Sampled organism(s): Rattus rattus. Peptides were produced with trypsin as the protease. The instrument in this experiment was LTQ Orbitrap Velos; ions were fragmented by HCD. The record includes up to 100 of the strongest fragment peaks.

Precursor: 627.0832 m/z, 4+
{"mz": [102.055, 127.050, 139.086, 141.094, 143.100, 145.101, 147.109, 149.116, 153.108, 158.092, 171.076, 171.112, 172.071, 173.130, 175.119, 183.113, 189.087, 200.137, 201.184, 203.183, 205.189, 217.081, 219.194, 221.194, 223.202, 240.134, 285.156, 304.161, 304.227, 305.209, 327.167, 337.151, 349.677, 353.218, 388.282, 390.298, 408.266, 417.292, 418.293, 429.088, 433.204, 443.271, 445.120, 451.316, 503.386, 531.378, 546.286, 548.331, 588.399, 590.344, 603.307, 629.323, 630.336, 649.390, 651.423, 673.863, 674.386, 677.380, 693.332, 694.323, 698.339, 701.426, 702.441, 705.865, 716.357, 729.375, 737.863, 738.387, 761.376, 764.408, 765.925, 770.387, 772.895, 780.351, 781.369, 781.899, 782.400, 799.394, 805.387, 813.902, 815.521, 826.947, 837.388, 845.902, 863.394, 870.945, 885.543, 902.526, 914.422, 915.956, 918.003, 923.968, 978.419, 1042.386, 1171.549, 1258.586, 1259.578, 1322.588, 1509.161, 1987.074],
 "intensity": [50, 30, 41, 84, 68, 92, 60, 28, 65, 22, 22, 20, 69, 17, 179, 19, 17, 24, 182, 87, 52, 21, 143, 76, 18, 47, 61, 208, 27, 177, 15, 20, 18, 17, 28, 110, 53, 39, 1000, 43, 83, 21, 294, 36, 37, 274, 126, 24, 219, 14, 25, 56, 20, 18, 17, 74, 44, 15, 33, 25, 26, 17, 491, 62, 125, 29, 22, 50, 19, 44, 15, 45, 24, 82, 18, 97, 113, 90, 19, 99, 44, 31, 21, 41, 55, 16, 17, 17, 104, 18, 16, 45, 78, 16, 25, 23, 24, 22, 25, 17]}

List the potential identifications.
[iTRAQ8plex]-LIGNLSEK[iTRAQ8plex]DM[Oxidation]SM[Oxidation]LEER
Probability: 99%

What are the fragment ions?
418.293 is b1; 702.441 is b4; 531.378 is b2; 588.399 is b3; 304.161 is y2; 175.119 is y1; 305.209 is whole tag; 546.286 is y4; 716.357 is y6-CH4SO; 782.400 is int. K[iTRAQ8plex]DM[Oxidation]S; 390.298 is a1; 813.902 is y11-CH4SO^2+; 433.204 is y3; 780.351 is y6; 978.419 is y8-CH4SO; 172.071 is int. GN; 705.865 is y9-CH4SO^2+; 285.156 is int. IGN; 629.323 is y5-CH4SO; 863.394 is y7-CH4SO; 102.055 is Imm-E; 764.408 is int. SEK[iTRAQ8plex]D; 815.521 is b5; 845.902 is y11^2+; 503.386 is a2; 693.332 is y5; 548.331 is int. K[iTRAQ8plex]D; 737.863 is y9^2+; 158.092 is y1-NH3; 217.081 is int. SE; 837.388 is y11-NH3^2+; 630.336 is y5-CH4SO iso1; 171.112 is int. IG; 885.543 is b6-NH3; 189.087 is int. SE-CO; 1042.386 is y8; 677.380 is int. EK[iTRAQ8plex]D

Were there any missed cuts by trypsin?
Yes, 1; the enzyme did not cut after K8.